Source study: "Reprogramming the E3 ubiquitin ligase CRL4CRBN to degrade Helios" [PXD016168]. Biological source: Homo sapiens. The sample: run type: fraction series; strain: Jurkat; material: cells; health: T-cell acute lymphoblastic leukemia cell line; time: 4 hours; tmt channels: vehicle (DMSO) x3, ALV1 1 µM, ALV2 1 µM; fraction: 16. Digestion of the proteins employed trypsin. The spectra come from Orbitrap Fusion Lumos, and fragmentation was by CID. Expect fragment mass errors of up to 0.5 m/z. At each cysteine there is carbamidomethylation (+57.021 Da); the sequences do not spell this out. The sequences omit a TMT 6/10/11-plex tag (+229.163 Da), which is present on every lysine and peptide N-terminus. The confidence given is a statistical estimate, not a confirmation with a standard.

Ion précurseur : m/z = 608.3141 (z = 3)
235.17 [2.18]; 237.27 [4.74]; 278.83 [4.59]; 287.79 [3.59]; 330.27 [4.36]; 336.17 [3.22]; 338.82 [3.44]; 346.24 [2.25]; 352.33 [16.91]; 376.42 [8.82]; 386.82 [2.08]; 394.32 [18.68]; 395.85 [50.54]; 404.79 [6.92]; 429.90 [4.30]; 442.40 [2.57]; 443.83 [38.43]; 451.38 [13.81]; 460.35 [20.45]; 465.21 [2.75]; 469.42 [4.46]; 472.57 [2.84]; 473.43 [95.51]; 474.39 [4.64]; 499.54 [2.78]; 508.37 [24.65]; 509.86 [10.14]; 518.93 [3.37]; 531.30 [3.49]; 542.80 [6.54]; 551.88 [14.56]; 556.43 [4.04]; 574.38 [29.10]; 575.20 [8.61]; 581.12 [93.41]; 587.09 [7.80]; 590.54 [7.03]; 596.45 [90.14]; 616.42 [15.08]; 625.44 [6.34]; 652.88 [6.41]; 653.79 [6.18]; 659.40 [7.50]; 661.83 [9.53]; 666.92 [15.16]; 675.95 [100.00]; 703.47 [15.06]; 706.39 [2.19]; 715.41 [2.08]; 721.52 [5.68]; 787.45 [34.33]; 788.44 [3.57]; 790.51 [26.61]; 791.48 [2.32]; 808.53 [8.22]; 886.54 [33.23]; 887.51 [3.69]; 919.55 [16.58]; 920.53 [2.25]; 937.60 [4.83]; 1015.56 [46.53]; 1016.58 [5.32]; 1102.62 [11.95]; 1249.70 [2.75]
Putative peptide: GDEQQVESM[+15.9949]TPK 99%
PTMs: oxidation on M9
Molecular formula: C70[13C]8H129N17[15N]2O28S
Monoisotopic mass: 1821.9184 Da
Mass error: +1.1 ppm
Matched intensity: 66%
Bonds covered: 9 of 11
Protein match: Elongation factor-like GTPase 1 (EFL1, Q7Z2Z2)
Position in protein: 482-493
Protein's organism: Homo sapiens
Observed mass: 1821.920 Da
Ion assignments:
235.17 [2.18] none; 237.27 [4.74] y2++; 278.83 [4.59] none; 287.79 [3.59] y3++; 330.27 [4.36] none; 336.17 [3.22] none; 338.82 [3.44] none; 346.24 [2.25] none; 352.33 [16.91] none; 376.42 [8.82] y1+; 386.82 [2.08] none; 394.32 [18.68] b5++; 395.85 [50.54] none; 404.79 [6.92] y5++; 429.90 [4.30] none; 442.40 [2.57] none; 443.83 [38.43] b6++; 451.38 [13.81] none; 460.35 [20.45] y6-H2O++; 465.21 [2.75] none; 469.42 [4.46] y6++; 472.57 [2.84] none; 473.43 [95.51] y2+; 474.39 [4.64] y2+ M+1; 499.54 [2.78] none; 508.37 [24.65] b7++; 509.86 [10.14] y7-H2O++; 518.93 [3.37] y7++; 531.30 [3.49] b3+; 542.80 [6.54] b8-H2O++; 551.88 [14.56] b8++; 556.43 [4.04] y3-H2O+; 574.38 [29.10] y3+; 575.20 [8.61] y3+ M+1; 581.12 [93.41] none; 587.09 [7.80] none; 590.54 [7.03] none; 596.45 [90.14] none; 616.42 [15.08] b9-H2O++; 625.44 [6.34] b9++; 652.88 [6.41] none; 653.79 [6.18] none; 659.40 [7.50] b4+; 661.83 [9.53] none; 666.92 [15.16] b10-H2O++; 675.95 [100.00] b10++; 703.47 [15.06] y4-H2O+; 706.39 [2.19] none; 715.41 [2.08] b11-H2O++; 721.52 [5.68] y4+; 787.45 [34.33] b5+; 788.44 [3.57] b5+ M+1; 790.51 [26.61] y5-H2O+; 791.48 [2.32] none; 808.53 [8.22] y5+; 886.54 [33.23] b6+; 887.51 [3.69] b6+ M+1; 919.55 [16.58] y6-H2O+; 920.53 [2.25] none; 937.60 [4.83] y6+; 1015.56 [46.53] b7+; 1016.58 [5.32] b7+ M+1; 1102.62 [11.95] b8+; 1249.70 [2.75] b9+